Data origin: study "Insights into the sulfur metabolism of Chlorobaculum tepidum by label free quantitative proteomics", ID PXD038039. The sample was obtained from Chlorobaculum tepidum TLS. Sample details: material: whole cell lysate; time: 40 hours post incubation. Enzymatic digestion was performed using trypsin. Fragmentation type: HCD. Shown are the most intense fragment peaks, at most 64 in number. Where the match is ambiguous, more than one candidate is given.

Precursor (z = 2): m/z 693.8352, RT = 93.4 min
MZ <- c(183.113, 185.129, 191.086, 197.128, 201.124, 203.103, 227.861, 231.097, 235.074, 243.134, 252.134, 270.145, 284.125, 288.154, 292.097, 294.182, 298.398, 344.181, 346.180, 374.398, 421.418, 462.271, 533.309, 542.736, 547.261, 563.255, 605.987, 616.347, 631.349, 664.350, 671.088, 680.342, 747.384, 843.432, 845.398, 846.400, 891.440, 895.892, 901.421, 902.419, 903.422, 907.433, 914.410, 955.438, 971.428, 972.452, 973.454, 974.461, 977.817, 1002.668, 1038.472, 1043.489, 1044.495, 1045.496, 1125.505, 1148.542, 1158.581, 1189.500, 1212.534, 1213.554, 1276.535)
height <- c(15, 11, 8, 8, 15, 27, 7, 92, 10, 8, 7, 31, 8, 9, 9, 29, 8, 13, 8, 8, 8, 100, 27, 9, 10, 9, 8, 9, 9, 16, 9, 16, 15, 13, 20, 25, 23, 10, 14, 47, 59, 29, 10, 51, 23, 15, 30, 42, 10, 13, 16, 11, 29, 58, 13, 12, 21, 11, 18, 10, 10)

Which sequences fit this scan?
  TEIAAGPAEWADR - 99%

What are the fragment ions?
a2 = 203.103, b2 = 231.097, b3 = 344.181, y4 = 547.261, y8 = 901.421, y9 = 972.452, y10 = 1043.489

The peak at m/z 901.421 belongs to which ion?
The signal at m/z 901.421 is annotated y8: the last 8 residues (GPAEWADR), charge 1+.

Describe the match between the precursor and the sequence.
The calculated m/z is 693.8360, so the error is -1.2 ppm.